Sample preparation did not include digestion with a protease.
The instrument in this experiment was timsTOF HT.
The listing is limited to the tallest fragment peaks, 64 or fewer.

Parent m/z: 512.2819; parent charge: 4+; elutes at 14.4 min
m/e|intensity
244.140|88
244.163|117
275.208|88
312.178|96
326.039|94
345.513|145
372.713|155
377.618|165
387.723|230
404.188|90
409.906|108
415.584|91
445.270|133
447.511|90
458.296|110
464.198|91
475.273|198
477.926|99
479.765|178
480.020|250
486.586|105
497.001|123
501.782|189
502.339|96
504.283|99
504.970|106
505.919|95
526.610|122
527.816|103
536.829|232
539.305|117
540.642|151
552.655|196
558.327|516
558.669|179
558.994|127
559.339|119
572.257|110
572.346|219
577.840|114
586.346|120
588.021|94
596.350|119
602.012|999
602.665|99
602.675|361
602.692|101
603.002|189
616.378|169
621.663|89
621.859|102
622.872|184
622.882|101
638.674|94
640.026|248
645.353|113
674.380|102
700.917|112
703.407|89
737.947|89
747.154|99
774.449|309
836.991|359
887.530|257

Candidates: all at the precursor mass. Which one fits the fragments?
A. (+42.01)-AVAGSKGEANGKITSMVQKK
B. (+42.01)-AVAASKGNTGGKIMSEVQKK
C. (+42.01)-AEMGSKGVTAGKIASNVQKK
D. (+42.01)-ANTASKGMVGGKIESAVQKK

Option: C; peptide: (+42.01)-AEMGSKGVTAGKIASNVQKK.

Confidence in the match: 99%
Assigned peaks: 275.208: y2 +KK, 502.339: y4 +VQ, 616.378: y5 +N, 703.407: y6 +S, 774.449: y7 +A, 387.723: y7++, 887.530: y8 +I, 536.829: y10++ +GK, 572.346: y11++ +A, 622.872: y12++ +T, 415.584: y12+++, 700.917: y14++ +GV, 836.991: y17++ +GSK, 558.327: y17+++, 602.012: y18+++ +M